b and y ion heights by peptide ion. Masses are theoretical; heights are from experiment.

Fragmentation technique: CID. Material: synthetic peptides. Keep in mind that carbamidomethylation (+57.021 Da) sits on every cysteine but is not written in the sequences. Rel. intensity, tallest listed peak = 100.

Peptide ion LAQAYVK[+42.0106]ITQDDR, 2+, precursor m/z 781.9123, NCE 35
1388.7056 6 (b12) / 1273.6787 9 (b11) / 1250.6376 17 (y10)
1179.6005 29 (y9) / 1158.6517 13 (b10) / 1030.5931 33 (b9)
1016.5371 50 (y8) / 929.5455 59 (b8) / 917.4687 72 (y7)
816.4614 34 (b7) / 747.3632 54 (y6) / 725.3702 5 (y12++)
694.8564 3 (b12++) / 689.8517 33 (y11++) / 646.3559 32 (b6)
637.3430 1 (b11++) / 634.2791 100 (y5) / 590.3038 2 (y9++)
547.2875 19 (b5) / 533.2314 53 (y4) / 515.8002 5 (b9++)
459.2380 3 (y7++) / 408.7343 1 (b7++) / 405.1729 23 (y3)
384.2242 9 (b4) / 374.1852 1 (y6++) / 313.1870 8 (b3)
290.1459 15 (y2)

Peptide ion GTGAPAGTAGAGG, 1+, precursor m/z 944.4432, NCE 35
887.4218 1 (y12) / 869.4112 7 (b12) / 812.3897 21 (b11)
786.3741 16 (y11) / 741.3526 5 (b10) / 729.3526 7 (y10)
684.3311 6 (b9) / 658.3155 100 (y9) / 490.2256 6 (y7)
455.2249 4 (b6) / 433.2041 2 (y6)

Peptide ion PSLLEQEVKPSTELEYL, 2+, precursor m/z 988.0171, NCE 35
1680.8690 6 (b15) / 1677.8582 4 (y14) / 1564.7740 8 (y13)
1551.8264 13 (b14) / 1438.7424 9 (b13) / 1435.7314 7 (y12)
1309.6998 7 (b12) / 1307.6730 9 (y11) / 1208.6521 6 (b11)
1178.6304 18 (y10) / 1121.6201 2 (b10) / 1079.5619 43 (y9)
1024.5674 46 (b9) / 951.4670 100 (y8) / 939.4908 14 (y16++)
922.4698 25 (b16++) / 896.4724 81 (b8) / 895.9747 11 (y15++)
854.4142 3 (y7) / 840.9382 47 (b15++) / 839.4327 1 (y14++)
797.4039 21 (b7) / 782.8907 2 (y13++) / 776.4169 5 (b14++)
767.3821 10 (y6) / 719.8748 4 (b13++) / 718.3694 1 (y12++)
668.3614 19 (b6) / 666.3345 2 (y5) / 655.3535 3 (b12++)
654.3401 4 (y11++) / 540.3028 16 (b5) / 537.2919 4 (y4)
424.2078 2 (y3) / 411.2602 7 (b4) / 298.1761 4 (b3)
295.1652 2 (y2)

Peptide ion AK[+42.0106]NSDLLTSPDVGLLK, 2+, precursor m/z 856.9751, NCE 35
1566.8374 4 (b15) / 1471.8003 16 (y14) / 1453.7533 6 (b14)
1357.7573 9 (y13) / 1340.6692 2 (b13) / 1283.6478 10 (b12)
1270.7253 8 (y12) / 1184.5793 4 (b11) / 1155.6984 19 (y11)
1042.6143 55 (y10) / 972.4996 17 (b9) / 929.5302 100 (y9)
885.4677 22 (b8) / 828.4825 84 (y8) / 821.4565 1 (y15++)
784.4199 31 (b7) / 741.4505 68 (y7) / 736.4037 1 (y14++)
727.3803 2 (b14++) / 671.3359 16 (b6) / 670.8383 2 (b13++)
644.3978 3 (y6) / 635.8663 4 (y12++) / 558.2518 8 (b5)
529.3708 10 (y5) / 521.8108 1 (y10++) / 443.2249 2 (b4)
430.3024 14 (y4) / 373.2809 1 (y3) / 356.1928 4 (b3)
260.1969 1 (y2) / 242.1499 1 (b2)

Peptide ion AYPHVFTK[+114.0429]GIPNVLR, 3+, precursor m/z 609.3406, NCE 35
1228.6473 2 (b10) / 1058.5417 1 (b8) / 826.4514 2 (b14++)
816.4039 5 (b7) / 796.4570 19 (y13++) / 769.9094 4 (b13++)
768.4727 8 (y7) / 747.9306 4 (y12++) / 715.3562 7 (b6)
711.4512 3 (y6) / 679.4012 2 (y11++) / 663.3537 1 (b11++)
629.8669 2 (y10++) / 598.3671 100 (y5) / 568.2878 7 (b5)
558.2853 6 (b9++) / 556.3328 4 (y9++) / 529.7745 8 (b8++)
505.8089 4 (y8++) / 501.3144 4 (y4) / 469.2194 2 (b4)
387.2714 1 (y3) / 356.2292 1 (y6++) / 299.6872 11 (y5++)
288.2030 1 (y2) / 235.1077 7 (b2)

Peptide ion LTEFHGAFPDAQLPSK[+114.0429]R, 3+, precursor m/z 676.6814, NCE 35
1427.6954 3 (b13) / 1314.6113 4 (b12) / 1186.5527 3 (b11)
1115.5156 6 (b10) / 927.4626 2 (b16++) / 913.5214 2 (y7)
907.4526 4 (y15++) / 903.4359 13 (b8) / 842.4843 4 (y6)
769.3972 4 (y13++) / 762.8777 1 (b14++) / 756.3675 3 (b7)
714.4257 59 (y5) / 700.8677 10 (y12++) / 657.8093 35 (b12++)
636.8384 4 (y10++) / 628.3090 4 (b5) / 601.3416 100 (y4)
593.7800 6 (b11++) / 563.3042 11 (y9++) / 558.2615 3 (b10++)
504.2889 4 (y3) / 500.7480 1 (b9++) / 491.2500 1 (b4)
457.2643 8 (y7++) / 421.7458 1 (y6++) / 357.7165 5 (y5++)
301.1745 11 (y4++)

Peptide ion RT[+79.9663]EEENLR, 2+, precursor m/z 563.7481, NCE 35
970.3878 3 (y7) / 952.3772 13 (b7) / 839.2931 5 (b6)
789.3737 25 (y6) / 725.2502 12 (b5) / 660.3311 12 (y5)
596.2076 6 (b4) / 531.2885 100 (y4) / 485.6975 9 (y7++)
467.1650 4 (b3) / 420.1502 4 (b6++) / 402.2459 15 (y3)
395.1905 1 (y6++) / 363.1287 2 (b5++) / 338.1224 20 (b2)
288.2030 3 (y2) / 175.1190 8 (y1)

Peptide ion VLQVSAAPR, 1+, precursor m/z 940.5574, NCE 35
841.4890 12 (y8) / 766.4457 4 (b8) / 728.4050 27 (y7)
669.3930 77 (b7) / 600.3464 42 (y6) / 598.3559 55 (b6)
527.3188 15 (b5) / 501.2780 27 (y5) / 440.2867 100 (b4)
414.2459 37 (y4) / 343.2088 26 (y3) / 341.2183 69 (b3)
272.1717 25 (y2)

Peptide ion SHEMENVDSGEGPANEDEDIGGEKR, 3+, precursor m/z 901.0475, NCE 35
1798.6820 2 (b17) / 1759.7729 2 (y17) / 1554.6125 1 (b15)
1486.6769 4 (y14) / 1440.5696 3 (b14) / 1429.6554 4 (y13)
1332.6027 2 (y12) / 1272.4797 8 (b12) / 1264.0117 3 (b24++)
1261.5656 7 (y11) / 1239.0221 100 (y23++) / 1215.4583 18 (b11)
1199.9642 4 (b23++) / 1174.5007 64 (y22++) / 1147.5226 6 (y10)
1108.9806 26 (y21++) / 1086.4156 3 (b10) / 1078.4215 2 (b20++)
1044.4592 30 (y20++) / 1029.3942 6 (b9) / 1021.8795 12 (b19++)
1018.4800 12 (y9) / 987.4378 11 (y19++) / 964.3660 2 (b18++)
942.3622 17 (b8) / 937.9036 28 (y18++) / 903.4531 2 (y8)
880.3901 48 (y17++) / 842.3312 4 (b16++) / 836.8741 8 (y16++)
827.3352 23 (b7) / 808.3633 3 (y15++) / 774.4105 7 (y7)
743.8420 33 (y14++) / 728.2668 6 (b6) / 715.3313 16 (y13++)
666.8049 1 (y12++) / 659.3835 28 (y6) / 631.2864 5 (y11++)
614.2239 9 (b5) / 546.2994 16 (y5) / 509.7436 3 (y9++)
489.2780 3 (y4) / 485.1813 3 (b4) / 452.2302 7 (y8++)
354.1408 11 (b3) / 330.1954 4 (y6++) / 303.2139 4 (y2)